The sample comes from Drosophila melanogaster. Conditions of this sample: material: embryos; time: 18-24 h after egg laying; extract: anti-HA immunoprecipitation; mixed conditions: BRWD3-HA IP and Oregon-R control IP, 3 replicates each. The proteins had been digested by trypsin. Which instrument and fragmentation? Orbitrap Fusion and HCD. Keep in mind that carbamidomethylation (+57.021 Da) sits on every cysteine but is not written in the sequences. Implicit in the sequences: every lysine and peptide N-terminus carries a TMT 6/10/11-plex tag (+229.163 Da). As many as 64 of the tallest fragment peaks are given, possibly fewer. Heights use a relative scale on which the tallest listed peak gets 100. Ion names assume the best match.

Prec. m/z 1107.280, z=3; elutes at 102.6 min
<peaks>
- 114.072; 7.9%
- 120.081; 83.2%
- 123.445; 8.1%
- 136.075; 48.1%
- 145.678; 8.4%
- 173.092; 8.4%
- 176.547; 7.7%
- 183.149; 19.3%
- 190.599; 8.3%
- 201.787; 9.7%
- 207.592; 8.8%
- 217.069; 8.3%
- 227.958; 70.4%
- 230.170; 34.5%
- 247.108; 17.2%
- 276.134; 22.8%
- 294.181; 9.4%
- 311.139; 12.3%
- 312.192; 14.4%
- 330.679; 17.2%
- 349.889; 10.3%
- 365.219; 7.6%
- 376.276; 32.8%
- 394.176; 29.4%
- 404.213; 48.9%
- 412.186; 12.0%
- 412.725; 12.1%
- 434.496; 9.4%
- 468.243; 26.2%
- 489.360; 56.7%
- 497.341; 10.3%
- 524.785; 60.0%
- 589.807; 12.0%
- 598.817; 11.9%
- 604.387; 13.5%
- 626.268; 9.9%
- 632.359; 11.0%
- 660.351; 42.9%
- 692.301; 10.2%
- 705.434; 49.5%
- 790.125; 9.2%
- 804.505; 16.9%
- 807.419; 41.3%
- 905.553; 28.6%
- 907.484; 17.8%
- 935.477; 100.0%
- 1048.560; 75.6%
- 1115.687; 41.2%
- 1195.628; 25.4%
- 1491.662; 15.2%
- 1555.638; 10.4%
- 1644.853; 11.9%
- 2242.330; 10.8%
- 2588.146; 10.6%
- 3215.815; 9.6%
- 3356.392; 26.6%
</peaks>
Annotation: 120.081 imm. F, 136.075 imm. Y, 173.092 TA internal, 230.170 tag ion, 276.134 QF internal, 294.181 y3-NH3(2+), 311.139 FY internal, 312.192 PIT internal, 376.276 y1, 394.176 FYT-H2O internal, 412.186 FYT internal, 489.360 y2, 604.387 y3, 632.359 a4, 660.351 b4, 705.434 y4, 804.505 y5, 807.419 b5, 905.553 y6, 907.484 a6, 935.477 b6, 1048.560 b7, 1115.687 y8, 1195.628 b8
Proposed sequence: STNQFQIFYTALLYNGNPITVTDLK
Assignment confidence: high, 90%
Molecular formula: C148[13C]8H241N33[15N]2O44
Intensity explained: 61%
Bond coverage: 12 of 24
Measured neutral mass: 3318.818 Da
Residues whose order the peaks leave open: S1-Q4, Y9-N17, P18-I19